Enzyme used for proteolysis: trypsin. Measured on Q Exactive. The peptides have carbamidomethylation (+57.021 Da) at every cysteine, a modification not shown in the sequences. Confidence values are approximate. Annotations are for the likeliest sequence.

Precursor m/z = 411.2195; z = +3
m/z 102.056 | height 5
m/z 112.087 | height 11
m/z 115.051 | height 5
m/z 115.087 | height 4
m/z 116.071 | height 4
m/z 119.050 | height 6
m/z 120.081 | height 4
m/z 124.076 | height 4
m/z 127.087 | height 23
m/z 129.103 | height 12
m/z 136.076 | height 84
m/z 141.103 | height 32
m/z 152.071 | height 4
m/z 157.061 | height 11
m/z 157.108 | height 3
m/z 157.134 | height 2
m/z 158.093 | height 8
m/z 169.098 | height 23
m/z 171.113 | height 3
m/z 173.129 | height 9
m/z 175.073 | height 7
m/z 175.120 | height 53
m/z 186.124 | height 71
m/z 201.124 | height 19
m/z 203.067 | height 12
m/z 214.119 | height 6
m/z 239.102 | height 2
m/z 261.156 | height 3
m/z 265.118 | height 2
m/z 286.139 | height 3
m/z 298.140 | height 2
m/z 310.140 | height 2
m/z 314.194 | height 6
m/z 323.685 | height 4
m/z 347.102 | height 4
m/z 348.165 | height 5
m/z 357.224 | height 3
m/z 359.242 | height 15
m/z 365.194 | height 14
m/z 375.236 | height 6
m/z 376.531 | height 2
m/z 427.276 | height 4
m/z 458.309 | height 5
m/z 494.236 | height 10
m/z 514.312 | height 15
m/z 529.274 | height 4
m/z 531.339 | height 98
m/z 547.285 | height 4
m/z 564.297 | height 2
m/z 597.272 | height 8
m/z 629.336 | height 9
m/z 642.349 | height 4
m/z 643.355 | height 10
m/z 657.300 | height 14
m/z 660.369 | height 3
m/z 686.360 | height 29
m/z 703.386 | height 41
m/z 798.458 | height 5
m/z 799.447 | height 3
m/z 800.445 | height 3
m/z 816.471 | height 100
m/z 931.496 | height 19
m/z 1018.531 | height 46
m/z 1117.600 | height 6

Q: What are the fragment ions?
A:
175.120	y1+
531.339	y4+
323.685	y5++
703.386	y6+
816.471	y7+
931.496	y8+
1018.531	y9+
1117.600	y10+
214.119	b2+
529.274	b10++
157.108	y1-H2O+
158.093	y1-NH3+
314.194	y2-NH3+
427.276	y3-NH3+
514.312	y4-NH3+
629.336	y5-NH3+
686.360	y6-NH3+
798.458	y7-H2O+
799.447	y7-NH3+
186.124	a2+
171.113	internal LG
173.129	internal SL-CO
175.073	internal SD-CO
201.124	internal SL
203.067	internal SD
286.139	internal DLG
357.224	internal SLR
112.087	imm(R-NH3)

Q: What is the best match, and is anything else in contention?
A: NVSDLGDSLRR (99%)

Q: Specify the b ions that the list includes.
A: b2 and b10.